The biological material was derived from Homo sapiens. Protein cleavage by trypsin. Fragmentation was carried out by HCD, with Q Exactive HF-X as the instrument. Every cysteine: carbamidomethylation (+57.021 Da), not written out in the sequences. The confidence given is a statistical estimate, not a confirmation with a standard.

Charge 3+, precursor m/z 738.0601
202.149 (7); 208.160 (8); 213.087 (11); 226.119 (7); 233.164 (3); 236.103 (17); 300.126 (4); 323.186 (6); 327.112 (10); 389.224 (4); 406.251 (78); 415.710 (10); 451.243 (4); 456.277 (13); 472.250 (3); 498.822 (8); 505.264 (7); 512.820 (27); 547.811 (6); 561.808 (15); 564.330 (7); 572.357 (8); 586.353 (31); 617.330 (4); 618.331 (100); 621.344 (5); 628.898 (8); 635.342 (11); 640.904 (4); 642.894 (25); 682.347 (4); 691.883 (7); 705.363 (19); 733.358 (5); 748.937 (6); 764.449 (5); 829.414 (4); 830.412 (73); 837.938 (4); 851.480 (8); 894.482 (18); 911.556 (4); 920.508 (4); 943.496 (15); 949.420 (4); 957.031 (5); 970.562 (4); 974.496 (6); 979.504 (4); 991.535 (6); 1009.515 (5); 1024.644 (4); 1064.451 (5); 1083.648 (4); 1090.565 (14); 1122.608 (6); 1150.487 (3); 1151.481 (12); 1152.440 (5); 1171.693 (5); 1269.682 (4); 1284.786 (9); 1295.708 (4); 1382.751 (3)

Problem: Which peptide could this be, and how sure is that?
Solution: K[+4.0251]S[+79.9663]PR[+6.0201]PAGPQLFLPDPDPQR[+6.0201]
Conf.: near certain, 99%
Close rivals: none

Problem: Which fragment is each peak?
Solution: b2-H3PO4 at 202.149, internal-PD at 213.087, internal-PQ at 226.119, b2 at 300.126, y3-NH3 at 389.224, y3 at 406.251, y7^2 at 415.710, b9-H3PO4^2 at 456.277, y8^2 at 472.250, b9^2 at 505.264, b10-H3PO4^2 at 512.820, b10^2 at 561.808, b11-H3PO4^2 at 586.353, y5 at 618.331, b11^2 at 635.342, b12-H3PO4^2 at 642.894, b12^2 at 691.883, y6 at 733.358, b14-H3PO4^2 at 748.937, y7 at 830.412, b15-NH3^2 at 837.938, y8 at 943.496, y17^2 at 957.031, y18-H3PO4^2 at 991.535, b9 at 1009.515, y9 at 1090.565, b10 at 1122.608, b11-H3PO4 at 1171.693, b11 at 1269.682, b12-H3PO4 at 1284.786, b12 at 1382.751

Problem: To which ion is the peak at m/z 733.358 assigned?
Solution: At m/z 733.358 the ion is y6, which denotes the last 6 residues (DPDPQR), charge 1+.